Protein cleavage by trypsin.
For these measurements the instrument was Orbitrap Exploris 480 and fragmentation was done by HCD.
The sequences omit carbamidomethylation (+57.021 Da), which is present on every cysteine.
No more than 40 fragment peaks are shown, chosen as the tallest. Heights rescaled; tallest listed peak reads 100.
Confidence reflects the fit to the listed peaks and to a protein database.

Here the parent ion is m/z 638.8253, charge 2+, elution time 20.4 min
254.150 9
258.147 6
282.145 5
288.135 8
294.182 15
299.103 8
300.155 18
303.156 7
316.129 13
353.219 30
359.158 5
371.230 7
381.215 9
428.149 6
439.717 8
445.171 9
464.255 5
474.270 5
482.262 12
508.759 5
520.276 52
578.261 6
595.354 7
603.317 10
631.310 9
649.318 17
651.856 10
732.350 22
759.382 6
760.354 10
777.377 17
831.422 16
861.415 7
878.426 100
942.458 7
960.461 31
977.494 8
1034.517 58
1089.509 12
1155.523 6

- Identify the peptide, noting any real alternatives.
  ELGVTQEPEFK - 0.99

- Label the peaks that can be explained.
  258.147 internal-GVT
282.145 b(3)-H2O
294.182 y(2)
300.155 b(3)
359.158 internal-TQE
371.230 internal-LGVT
381.215 b(4)-H2O
439.717 y(7)²⁺
482.262 b(5)-H2O
508.759 y(9)-H2O²⁺
520.276 y(4)
631.310 y(5)-H2O
649.318 y(5)
760.354 y(6)-NH3
777.377 y(6)
878.426 y(7)
960.461 y(8)-NH3
977.494 y(8)
1034.517 y(9)
Another precursor seems to contribute: WEEVEEEIGR (2+, m/z 638.30): b(2) 316.129, b(3) 445.171, y(4) 474.270, y(6) 732.350, y(7) 831.422, y(9) 1089.509